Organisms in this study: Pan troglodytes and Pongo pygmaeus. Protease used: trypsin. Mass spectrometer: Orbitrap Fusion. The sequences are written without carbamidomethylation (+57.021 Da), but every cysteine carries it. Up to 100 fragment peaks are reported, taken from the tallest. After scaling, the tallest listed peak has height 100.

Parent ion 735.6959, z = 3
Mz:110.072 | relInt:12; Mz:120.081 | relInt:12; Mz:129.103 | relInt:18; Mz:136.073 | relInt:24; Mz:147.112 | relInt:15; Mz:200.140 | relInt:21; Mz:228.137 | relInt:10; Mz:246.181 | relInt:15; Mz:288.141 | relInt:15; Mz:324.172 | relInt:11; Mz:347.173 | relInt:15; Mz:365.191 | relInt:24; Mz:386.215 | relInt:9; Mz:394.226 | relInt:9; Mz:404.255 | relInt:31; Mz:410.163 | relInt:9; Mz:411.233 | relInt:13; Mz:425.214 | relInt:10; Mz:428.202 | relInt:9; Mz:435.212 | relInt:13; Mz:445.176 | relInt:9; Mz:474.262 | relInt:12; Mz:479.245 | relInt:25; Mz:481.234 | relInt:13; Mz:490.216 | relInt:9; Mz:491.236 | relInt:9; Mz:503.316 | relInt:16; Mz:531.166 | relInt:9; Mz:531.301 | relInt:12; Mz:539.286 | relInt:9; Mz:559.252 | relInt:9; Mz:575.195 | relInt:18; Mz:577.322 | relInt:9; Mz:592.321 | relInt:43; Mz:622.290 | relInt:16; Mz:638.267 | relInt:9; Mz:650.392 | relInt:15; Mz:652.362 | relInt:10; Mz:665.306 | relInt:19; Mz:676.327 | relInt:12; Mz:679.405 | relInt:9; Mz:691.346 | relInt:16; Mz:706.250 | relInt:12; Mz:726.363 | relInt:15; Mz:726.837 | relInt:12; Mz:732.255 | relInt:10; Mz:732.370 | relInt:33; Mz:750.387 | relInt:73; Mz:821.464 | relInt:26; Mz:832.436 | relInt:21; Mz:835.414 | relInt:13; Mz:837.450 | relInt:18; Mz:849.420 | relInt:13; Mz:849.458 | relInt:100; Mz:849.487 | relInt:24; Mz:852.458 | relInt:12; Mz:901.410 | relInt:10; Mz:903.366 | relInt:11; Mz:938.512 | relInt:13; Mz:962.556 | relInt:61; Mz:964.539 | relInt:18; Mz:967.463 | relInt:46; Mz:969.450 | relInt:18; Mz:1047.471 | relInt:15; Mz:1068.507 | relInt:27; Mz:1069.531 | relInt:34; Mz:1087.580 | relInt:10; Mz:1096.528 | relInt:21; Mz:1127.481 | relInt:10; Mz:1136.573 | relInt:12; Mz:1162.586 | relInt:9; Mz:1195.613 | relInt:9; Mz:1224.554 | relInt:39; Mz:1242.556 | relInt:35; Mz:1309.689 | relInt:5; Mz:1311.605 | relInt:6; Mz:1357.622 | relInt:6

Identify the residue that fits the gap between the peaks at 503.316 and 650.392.
The match is phenylalanine (F): gap 147.076, residue mass 147.068.

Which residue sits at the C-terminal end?
Lysine (K).

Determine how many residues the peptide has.
Its length is 20 residues.

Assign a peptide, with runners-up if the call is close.
NLHNITGVLM(+15.99)T(+27.99)DSDFVSAVK
Estimated probability: 0.85

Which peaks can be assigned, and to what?
y1 147.112; y2 246.181; y4 404.255; y5 503.316; y6 650.392; y8 852.458; y9 967.463; y10 1096.528; y11++ 622.290; b2 228.137; b3 365.191; b4 479.245; b5 592.321; b7 750.387; b8 849.458; b9 962.556; b16++ 901.410; y1-H2O 129.103; y8-NH3 835.414; b7-H2O 732.370; b8-NH3 832.436; a2 200.140; a8 821.464; H immonium 110.072; F immonium 120.081

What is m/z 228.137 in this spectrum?
That's b2 at m/z 228.137, in other words the first 2 residues (NL), charge 1+.

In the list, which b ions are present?
b2, b3, b4, b5, b7, b8, b9 and b16.